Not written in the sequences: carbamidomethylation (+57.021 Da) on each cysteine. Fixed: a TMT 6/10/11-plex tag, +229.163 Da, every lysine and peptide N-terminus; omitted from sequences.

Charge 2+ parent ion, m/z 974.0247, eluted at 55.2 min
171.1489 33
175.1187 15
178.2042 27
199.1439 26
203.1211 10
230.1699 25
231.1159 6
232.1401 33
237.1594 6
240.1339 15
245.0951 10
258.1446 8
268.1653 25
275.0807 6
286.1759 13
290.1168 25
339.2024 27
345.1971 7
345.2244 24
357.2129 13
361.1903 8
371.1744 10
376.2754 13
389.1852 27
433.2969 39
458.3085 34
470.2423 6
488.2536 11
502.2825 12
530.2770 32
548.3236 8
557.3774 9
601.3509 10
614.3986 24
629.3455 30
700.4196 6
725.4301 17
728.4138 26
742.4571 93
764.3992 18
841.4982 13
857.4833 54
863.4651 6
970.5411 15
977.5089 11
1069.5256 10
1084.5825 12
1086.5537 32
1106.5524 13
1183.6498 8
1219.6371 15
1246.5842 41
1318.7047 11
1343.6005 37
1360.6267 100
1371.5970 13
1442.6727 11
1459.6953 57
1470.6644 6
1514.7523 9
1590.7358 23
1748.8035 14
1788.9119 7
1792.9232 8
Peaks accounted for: y1 +K 376.28, y2 +G 433.30, y3 +D 548.32, y5 +SE 764.40, y6 +V 863.47, y7 +N 977.51, y8 +E 1106.55, y9 +L 1219.64, y10 +V 1318.70, b1 +D 345.20, b3 +GQ 530.28, b4 +V 629.35, b5 +V 728.41, b6 +L 841.50, b7 +E 970.54, b8 +N 1084.58, b9 +V 1183.65, b12 +SED 1514.75, a3 502.28, a4 601.35, a5 700.42, tag ion 230.17
Candidates: {"DGQVVLENVSEDGK": "confident"}
PTMs: only the fixed ones
Precursor error: -0.7 ppm
Matched intensity: 26%
Cleavages seen: 11 of 13
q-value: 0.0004
Source protein: N-acylglucosamine 2-epimerase (Renbp, P82343)
Position in protein: 221-234

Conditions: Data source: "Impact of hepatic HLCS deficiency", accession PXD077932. Taxonomy: Mus musculus. Experimental condition: run type: fraction series; material: liver; genotype: Hlcs floxed; time: 24 h fasted; tmt mix: eGFP-injected control and iCre-injected Hlcs liver knockout; fraction: 21. The protease here was trypsin. Spectra from Orbitrap Fusion Lumos, fragmentation method HCD.